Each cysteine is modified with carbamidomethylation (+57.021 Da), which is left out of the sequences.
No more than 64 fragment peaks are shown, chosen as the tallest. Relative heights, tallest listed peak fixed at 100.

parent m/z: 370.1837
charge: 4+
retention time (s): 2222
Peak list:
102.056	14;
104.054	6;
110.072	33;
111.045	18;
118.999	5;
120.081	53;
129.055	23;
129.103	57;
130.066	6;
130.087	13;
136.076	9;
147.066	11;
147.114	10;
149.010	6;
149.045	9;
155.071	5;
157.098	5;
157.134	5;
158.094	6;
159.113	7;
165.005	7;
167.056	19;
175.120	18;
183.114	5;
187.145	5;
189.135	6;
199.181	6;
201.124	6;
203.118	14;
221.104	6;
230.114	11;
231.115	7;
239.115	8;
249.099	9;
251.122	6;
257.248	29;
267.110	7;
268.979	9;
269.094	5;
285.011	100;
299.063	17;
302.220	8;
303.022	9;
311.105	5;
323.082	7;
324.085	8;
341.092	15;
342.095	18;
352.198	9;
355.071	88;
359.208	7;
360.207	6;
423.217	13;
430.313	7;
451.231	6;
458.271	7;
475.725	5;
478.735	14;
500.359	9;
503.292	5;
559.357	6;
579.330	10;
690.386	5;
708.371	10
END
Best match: LNEFEHEFERK
Est. probability: 90%
Lower-ranked matches: none close
Elemental formula: C66H96N18O21
Calculated monoisotopic mass: 1476.6997 Da
Matched intensity: 26%
Cleavages seen: 4 of 10
Observed mass: 1476.706 Da
Assignments: 102.056 = imm(E), 110.072 = imm(H), 120.081 = imm(F), 129.103 = y1-18, 130.087 = y1-17, 147.114 = y1, 423.217 = y6^2+, 478.735 = y7-18^2+, 579.330 = y4, 708.371 = y5

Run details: Species listed for the study: Candidatus Kuenenia stuttgartensis and Candidatus Brocadia sapporoensis. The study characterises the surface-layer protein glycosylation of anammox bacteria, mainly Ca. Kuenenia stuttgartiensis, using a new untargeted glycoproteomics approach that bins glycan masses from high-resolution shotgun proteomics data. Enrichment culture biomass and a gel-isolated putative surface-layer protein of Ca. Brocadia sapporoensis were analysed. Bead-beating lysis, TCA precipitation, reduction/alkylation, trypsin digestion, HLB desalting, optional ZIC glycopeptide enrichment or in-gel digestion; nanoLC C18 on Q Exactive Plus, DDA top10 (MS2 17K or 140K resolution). Sample conditions: material: enrichment culture biomass. Proteolytic enzyme: trypsin. Precursors were fragmented using HCD.